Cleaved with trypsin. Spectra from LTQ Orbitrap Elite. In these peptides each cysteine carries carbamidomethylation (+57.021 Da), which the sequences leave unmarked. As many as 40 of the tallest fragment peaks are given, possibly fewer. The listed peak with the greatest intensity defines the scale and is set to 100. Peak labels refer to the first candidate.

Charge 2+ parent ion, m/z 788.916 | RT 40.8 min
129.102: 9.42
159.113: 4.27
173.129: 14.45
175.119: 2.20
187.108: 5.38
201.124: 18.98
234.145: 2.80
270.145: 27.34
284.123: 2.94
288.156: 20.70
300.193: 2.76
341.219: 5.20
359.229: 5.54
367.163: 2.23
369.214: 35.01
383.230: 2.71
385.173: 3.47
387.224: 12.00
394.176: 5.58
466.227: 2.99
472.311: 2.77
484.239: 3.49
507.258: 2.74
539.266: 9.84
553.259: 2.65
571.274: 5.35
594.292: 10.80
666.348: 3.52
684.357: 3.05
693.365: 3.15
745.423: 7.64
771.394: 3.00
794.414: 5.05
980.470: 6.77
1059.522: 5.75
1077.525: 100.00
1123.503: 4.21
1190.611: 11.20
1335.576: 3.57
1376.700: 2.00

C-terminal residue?
Lysine, written K.

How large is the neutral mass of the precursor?
The expression (m/z − 1.00728) × 2 evaluates to 1575.817 Da.

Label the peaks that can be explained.
| m/z | ion |
|---|---|
| 394.176 | y3 +SCK |
| 507.258 | y4 +I |
| 594.292 | y5 +S |
| 693.365 | y6 +V |
| 794.414 | y7 +T |
| 980.470 | y9 +GE |
| 1077.525 | y10 +P |
| 539.266 | y10 2+ |
| 1190.611 | y11 +I |
| 1376.700 | y13 +SV |
| 201.124 | b2 +SL |
| 288.156 | b3 +S |
| 387.224 | b4 +V |
| 129.102 | y1-H2O |
| 1059.522 | y10-H2O |
| 270.145 | b3-H2O |
| 369.214 | b4-H2O |
| 173.129 | a2 |
| 359.229 | a4 |
| 159.113 | internal SV-CO |
| 187.108 | internal SV |
| 284.123 | internal PGE |
| 300.193 | internal LSV |
| 385.173 | internal PGET |
| 484.239 | internal PGETV |
| 571.274 | internal PGETVS |

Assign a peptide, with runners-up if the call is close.
#1 SLSVIPGETVSISCK: 99%

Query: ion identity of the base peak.
At m/z 1077.525: y10, corresponding to the last 10 residues (PGETVSISCK), charge 1+.